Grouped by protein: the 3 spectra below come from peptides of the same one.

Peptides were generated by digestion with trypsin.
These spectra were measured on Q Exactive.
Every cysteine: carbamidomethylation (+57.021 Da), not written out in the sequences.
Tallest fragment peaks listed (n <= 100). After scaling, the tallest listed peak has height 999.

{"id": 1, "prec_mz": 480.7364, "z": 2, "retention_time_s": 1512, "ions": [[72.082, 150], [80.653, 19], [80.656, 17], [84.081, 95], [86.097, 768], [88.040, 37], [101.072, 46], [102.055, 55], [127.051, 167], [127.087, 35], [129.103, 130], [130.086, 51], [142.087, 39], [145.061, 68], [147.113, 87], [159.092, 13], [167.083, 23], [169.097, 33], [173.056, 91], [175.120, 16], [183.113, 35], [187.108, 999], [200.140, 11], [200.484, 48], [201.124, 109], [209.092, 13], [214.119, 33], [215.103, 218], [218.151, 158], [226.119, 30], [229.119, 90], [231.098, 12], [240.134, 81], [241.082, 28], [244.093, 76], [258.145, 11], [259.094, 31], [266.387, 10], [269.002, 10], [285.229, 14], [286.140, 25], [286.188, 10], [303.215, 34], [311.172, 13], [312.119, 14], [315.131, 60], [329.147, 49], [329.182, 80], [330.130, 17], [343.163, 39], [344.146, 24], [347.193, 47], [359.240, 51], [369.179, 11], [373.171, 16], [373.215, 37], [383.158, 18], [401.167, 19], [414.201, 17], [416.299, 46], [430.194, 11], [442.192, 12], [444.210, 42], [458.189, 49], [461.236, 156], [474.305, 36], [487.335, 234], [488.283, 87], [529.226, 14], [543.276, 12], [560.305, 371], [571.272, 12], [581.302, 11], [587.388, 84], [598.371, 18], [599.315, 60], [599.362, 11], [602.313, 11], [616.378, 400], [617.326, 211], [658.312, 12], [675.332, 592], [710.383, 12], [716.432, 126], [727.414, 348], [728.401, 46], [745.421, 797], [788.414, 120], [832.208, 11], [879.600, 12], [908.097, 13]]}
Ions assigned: 72.082 = V immonium; 84.081 = K-NH3 immonium; 86.097 = L/I immonium; 88.040 = D immonium; 102.055 = E immonium; 129.103 = y1-H2O; 130.086 = y1-NH3; 145.061 = a2; 147.113 = y1; 173.056 = b2; 200.140 = y2-H2O; 201.124 = y2-NH3; 218.151 = y2; 258.145 = a3; 286.140 = b3; 315.131 = internal NEA; 329.147 = internal DVN; 329.182 = y3-H2O; 343.163 = internal VNE; 347.193 = y3; 373.171 = a4; 383.158 = b4-H2O; 401.167 = b4; 414.201 = internal VNEA; 444.210 = y4-NH3; 458.189 = internal DVNE; 461.236 = y4; 543.276 = y5-NH3; 560.305 = y5; 658.312 = y6-NH3; 675.332 = y6; 788.414 = y7
Putative peptide: GDLDVNEAK (prob. 99%)
Likely interfering peptide: DVEEALRK, 2+, precursor 480.26. Ions: 215.103 = b2; 303.215 = y2; 344.146 = b3; 416.299 = y3; 487.335 = y4; 616.378 = y5; 745.421 = y6

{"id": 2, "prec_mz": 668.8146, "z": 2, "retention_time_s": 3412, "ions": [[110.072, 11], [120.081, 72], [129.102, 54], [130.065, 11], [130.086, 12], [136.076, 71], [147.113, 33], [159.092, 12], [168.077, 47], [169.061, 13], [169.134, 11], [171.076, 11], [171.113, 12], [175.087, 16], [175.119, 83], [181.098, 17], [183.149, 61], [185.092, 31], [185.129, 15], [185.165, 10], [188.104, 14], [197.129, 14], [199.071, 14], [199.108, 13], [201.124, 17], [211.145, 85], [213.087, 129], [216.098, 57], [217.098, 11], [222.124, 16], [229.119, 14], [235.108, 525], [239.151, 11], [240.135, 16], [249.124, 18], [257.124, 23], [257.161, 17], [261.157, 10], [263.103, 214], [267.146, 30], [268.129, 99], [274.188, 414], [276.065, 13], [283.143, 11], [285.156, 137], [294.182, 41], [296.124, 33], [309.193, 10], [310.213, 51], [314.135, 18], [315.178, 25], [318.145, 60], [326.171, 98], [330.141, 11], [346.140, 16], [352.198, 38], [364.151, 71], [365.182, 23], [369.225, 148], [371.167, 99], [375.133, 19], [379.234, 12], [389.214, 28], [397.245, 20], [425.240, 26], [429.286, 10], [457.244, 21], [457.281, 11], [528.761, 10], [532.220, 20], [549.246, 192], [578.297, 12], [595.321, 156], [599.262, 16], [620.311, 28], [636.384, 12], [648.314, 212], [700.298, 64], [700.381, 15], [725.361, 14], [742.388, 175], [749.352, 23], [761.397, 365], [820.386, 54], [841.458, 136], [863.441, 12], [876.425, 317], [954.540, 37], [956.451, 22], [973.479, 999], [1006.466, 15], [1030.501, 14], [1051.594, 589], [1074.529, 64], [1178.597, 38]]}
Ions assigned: 120.081 = F immonium; 171.113 = internal TP-CO; 175.119 = y1; 181.098 = internal TP-H2O; 185.092 = internal PD-CO; 199.108 = internal TP; 201.124 = internal DL-CO; 213.087 = internal PD; 229.119 = internal DL; 235.108 = a2; 249.124 = internal FT; 257.161 = y2-NH3; 263.103 = b2; 274.188 = y2; 276.065 = internal CD; 296.124 = internal TPD-H2O; 314.135 = internal TPD; 326.171 = internal PDL; 346.140 = b3-H2O; 364.151 = b3; 375.133 = internal VCD; 389.214 = y3; 425.240 = internal PDLV; 528.761 = y9-H2O++; 532.220 = y4-NH3; 549.246 = y4; 648.314 = y5; 700.298 = internal PDLVCD; 761.397 = y6; 876.425 = y7; 956.451 = y8-NH3; 973.479 = y8; 1074.529 = y9
Putative peptide: DFTPDLVCDVR (prob. 99%)
Likely interfering peptide: TNNWAEYYFK, 2+, precursor 668.31. Ions: 147.113 = y1; 216.098 = b2; 294.182 = y2; 330.141 = b3; 457.244 = y3; 620.311 = y4; 749.352 = y5; 820.386 = y6; 1006.466 = y7

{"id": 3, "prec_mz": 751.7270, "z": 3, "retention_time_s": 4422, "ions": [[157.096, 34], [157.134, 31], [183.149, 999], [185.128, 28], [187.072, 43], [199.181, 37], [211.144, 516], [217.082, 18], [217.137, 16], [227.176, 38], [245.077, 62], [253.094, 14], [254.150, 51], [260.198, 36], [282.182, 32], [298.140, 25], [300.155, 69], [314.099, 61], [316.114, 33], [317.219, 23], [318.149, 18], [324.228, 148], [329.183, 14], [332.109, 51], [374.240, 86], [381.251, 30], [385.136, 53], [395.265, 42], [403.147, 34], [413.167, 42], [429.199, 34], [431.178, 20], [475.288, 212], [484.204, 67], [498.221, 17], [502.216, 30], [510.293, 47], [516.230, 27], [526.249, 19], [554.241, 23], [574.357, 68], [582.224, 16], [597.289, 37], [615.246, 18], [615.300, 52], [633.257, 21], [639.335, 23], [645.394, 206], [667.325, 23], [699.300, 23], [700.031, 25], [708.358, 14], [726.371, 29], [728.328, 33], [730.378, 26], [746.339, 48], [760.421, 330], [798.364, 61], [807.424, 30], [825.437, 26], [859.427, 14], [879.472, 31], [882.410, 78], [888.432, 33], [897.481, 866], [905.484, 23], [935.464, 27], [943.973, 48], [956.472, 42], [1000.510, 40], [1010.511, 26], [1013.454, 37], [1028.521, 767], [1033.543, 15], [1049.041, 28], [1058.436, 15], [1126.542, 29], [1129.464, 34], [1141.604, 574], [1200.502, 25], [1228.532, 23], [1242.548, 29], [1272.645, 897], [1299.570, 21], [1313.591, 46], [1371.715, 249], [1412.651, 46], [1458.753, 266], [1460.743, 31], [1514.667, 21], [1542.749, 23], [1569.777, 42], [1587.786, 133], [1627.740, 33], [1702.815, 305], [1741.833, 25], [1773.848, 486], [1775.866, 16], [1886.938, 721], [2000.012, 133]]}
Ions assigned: 157.096 = b2; 157.134 = internal LA-CO; 183.149 = internal PI-CO; 185.128 = internal LA; 187.072 = internal AD; 199.181 = internal IL-CO; 211.144 = internal PI; 217.082 = internal ES; 227.176 = internal IL; 245.077 = internal DE; 253.094 = internal HD; 254.150 = b3; 260.198 = y2; 300.155 = internal LAD; 314.099 = internal DES-H2O; 316.114 = internal ADE; 317.219 = y3; 318.149 = internal SVM; 324.228 = internal PIL; 329.183 = internal AVTG; 332.109 = internal DES; 374.240 = y4; 395.265 = internal PILA; 403.147 = internal ADES; 429.199 = internal LADE; 431.178 = internal DESV; 475.288 = y5; 510.293 = internal PILAD; 574.357 = y6; 639.335 = internal PILADE; 645.394 = y7; 760.421 = y8; 879.472 = y9-H2O; 897.481 = y9; 935.464 = y18-NH3++; 943.973 = y18++; 1000.510 = y19++; 1010.511 = y10-H2O; 1028.521 = y10; 1049.041 = y20++; 1141.604 = y11; 1272.645 = y12; 1371.715 = y13; 1458.753 = y14; 1569.777 = y15-H2O; 1587.786 = y15; 1702.815 = y16; 1773.848 = y17; 1886.938 = y18; 2000.012 = y19
Putative peptide: GVPILADESVMLMHDAVTGGLK (prob. 99%)

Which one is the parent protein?
Proline--tRNA ligase (proS, A0A0B7H3D2, Treponema phagedenis).

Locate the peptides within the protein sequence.
GDLDVNEAK (303-311), GVPILADESVMLMHDAVTGGLK (347-368), DFTPDLVCDVR (381-391).

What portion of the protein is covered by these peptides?
7% of the protein: 42 of 576 residues.